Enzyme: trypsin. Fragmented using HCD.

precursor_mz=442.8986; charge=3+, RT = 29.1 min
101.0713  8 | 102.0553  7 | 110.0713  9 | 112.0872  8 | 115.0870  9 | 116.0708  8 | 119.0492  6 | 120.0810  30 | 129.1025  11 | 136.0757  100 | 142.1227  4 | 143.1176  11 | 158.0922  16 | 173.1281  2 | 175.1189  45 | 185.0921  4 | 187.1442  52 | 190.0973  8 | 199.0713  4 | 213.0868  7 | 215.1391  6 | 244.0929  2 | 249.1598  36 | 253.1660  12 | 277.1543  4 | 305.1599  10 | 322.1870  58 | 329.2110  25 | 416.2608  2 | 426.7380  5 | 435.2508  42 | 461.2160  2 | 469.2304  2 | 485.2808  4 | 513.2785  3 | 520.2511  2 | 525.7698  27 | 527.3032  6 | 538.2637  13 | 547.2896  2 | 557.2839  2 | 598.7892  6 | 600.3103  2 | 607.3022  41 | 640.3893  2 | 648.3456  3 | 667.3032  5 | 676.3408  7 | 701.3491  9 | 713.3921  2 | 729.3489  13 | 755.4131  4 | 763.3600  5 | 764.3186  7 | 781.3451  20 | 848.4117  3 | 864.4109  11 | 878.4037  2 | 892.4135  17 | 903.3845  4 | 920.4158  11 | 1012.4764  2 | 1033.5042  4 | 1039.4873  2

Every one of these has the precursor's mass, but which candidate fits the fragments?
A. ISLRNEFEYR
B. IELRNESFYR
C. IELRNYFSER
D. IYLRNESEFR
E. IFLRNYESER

Candidate D, IYLRNESEFR. Matched b and y ions stand at 3 for A, 3 for B, 3 for C, 9 for D and 2 for E.

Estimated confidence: near certain
Peak assignments: Imm-E = 102.0553 | Imm-R-NH3 = 112.0872 | Imm-F = 120.0810 | Imm-Y = 136.0757 | y1-NH3 = 158.0922 | y1 = 175.1189 | int. NE = 244.0929 | a2 = 249.1598 | b2 = 277.1543 | y2-NH3 = 305.1599 | y2 = 322.1870 | y7^2 = 469.2304 | int. LRNE = 513.2785 | y4-H2O = 520.2511 | y8^2 = 525.7698 | y4 = 538.2637 | y9-NH3^2 = 598.7892 | y9^2 = 607.3022 | y5 = 667.3032 | y6-NH3 = 764.3186 | y6 = 781.3451 | y7-NH3 = 920.4158 | y8-NH3 = 1033.5042